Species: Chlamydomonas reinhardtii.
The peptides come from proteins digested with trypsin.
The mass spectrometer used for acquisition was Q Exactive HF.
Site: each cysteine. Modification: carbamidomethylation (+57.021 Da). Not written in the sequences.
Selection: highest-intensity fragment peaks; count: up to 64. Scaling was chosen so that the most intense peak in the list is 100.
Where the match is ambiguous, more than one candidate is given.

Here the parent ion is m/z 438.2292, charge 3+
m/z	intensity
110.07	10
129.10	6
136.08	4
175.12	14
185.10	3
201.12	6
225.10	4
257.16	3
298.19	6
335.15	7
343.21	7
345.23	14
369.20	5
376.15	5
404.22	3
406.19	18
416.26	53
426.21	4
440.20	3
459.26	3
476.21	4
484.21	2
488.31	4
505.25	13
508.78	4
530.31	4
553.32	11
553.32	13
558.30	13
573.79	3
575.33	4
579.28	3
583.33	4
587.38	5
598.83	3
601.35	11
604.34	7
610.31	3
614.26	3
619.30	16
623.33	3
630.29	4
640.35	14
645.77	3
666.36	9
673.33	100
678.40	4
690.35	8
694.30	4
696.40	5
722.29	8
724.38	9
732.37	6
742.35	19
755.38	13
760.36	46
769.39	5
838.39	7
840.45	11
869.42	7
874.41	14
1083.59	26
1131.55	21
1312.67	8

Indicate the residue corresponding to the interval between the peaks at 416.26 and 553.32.
Here the gap is 137.06, a match for histidine (H) with its residue mass of 137.06.

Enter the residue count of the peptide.
Length: 11 residues.

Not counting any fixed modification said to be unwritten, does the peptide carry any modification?
Yes. To report: formylation on the N-terminus.

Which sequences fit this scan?
(fo)-RLPYDSHAAVR
Certainty: 90%

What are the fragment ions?
imm H 110.07, imm Y 136.08, y_1 175.12, b_1 185.10, int. SH 225.10, y_2-NH3 257.16, b_2 298.19, y_3 345.23, int. PYD 376.15, y_4 416.26, b_8-NH3++ 476.21, a_4 530.31, y_5 553.32, b_4 558.30, y_6 640.35, b_5 673.33, a_6 732.37, b_6-H2O 742.35, y_7 755.38, b_6 760.36, parent 1312.67

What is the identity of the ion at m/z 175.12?
m/z 175.12 is labelled y_1, which refers to the last residue (R), charge 1+.

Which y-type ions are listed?
y1, y3, y4, y5, y6 and y7.